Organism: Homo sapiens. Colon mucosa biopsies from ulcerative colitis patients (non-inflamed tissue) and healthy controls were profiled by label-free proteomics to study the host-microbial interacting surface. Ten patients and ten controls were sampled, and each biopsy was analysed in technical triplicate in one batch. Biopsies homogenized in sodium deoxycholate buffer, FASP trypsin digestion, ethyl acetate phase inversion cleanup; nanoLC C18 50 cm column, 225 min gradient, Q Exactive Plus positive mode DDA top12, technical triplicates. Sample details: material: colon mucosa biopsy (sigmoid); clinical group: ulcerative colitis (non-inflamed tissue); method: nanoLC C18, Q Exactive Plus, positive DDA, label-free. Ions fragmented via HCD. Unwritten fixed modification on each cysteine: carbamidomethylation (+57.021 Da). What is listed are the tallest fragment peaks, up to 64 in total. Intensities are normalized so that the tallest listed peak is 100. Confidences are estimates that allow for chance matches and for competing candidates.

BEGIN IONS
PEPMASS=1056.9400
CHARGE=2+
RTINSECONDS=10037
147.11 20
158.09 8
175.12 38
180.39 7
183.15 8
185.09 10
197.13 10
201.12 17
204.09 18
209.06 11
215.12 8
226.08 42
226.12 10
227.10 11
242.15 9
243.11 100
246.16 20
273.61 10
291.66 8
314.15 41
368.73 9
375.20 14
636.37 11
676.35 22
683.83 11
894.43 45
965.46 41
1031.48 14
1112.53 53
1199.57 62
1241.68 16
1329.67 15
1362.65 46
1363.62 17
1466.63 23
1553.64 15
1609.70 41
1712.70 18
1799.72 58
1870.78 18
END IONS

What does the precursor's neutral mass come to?
Taking the proton mass 1.00728 off the m/z and then multiplying by 2 gives 2111.865 Da.

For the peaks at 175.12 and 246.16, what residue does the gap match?
The gap equals 71.04 and corresponds to alanine (A), which has a residue mass of 71.04.

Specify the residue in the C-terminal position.
The residue is arginine (R).

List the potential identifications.
QASCGSCYSFASMGMLEAR, almost certain, 99%

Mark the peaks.
158.09 -> y1-NH3 | 175.12 -> y1 | 246.16 -> y2 | 375.20 -> y3 | 676.35 -> y6 | 894.43 -> y8 | 965.46 -> y9 | 1112.53 -> y10 | 1199.57 -> y11 | 1362.65 -> y12 | 1609.70 -> y14

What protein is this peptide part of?
Dipeptidyl peptidase 1 (CTSC, P53634), residues 252 to 270.

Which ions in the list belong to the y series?
y1, y2, y3, y6, y8, y9, y10, y11, y12 and y14.

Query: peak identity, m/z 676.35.
The peak at m/z 676.35 is y6: the last 6 residues (GMLEAR), charge 1+.

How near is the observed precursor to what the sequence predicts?
Against the calculated m/z of 1056.9339, the error is +5.7 ppm.